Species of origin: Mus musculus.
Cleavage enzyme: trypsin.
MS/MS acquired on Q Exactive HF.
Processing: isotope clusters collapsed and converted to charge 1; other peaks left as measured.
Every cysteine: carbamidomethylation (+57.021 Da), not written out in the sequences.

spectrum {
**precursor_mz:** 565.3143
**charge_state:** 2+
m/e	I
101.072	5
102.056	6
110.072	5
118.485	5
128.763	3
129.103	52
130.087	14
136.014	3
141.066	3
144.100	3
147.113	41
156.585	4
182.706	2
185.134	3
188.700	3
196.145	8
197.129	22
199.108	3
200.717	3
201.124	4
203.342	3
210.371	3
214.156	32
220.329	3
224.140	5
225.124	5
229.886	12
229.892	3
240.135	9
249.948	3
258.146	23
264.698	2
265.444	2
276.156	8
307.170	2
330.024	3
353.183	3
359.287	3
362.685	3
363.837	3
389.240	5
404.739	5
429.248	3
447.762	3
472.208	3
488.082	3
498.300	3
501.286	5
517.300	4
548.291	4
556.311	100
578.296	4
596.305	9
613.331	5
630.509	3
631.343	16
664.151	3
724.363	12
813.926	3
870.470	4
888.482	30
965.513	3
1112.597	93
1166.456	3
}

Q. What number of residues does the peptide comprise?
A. Residue count: 9.

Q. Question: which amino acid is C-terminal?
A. It is lysine (K).

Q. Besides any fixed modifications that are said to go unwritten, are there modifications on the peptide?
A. None.

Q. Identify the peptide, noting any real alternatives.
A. QLEKNQLEK 99%

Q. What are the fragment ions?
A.
- 556.311: prec-H2O++
- 129.103: y1-H2O
- 147.113: y1
- 214.156: a2
- 888.482: y7
- 258.146: y2-H2O
- 631.343: y5
- 130.087: y1-NH3
- 724.363: b6-NH3
- 596.305: b5-NH3
- 276.156: y2
- 102.056: immonium E
- 613.331: b5
- 224.140: b2-H2O
- 389.240: y3
- 101.072: a1
- 225.124: b2-NH3
- 501.286: y8++
- 517.300: y4
- 870.470: y7-H2O
- 965.513: b8-H2O
- 362.685: b6-NH3++
- 353.183: b3-H2O
- 307.170: b5++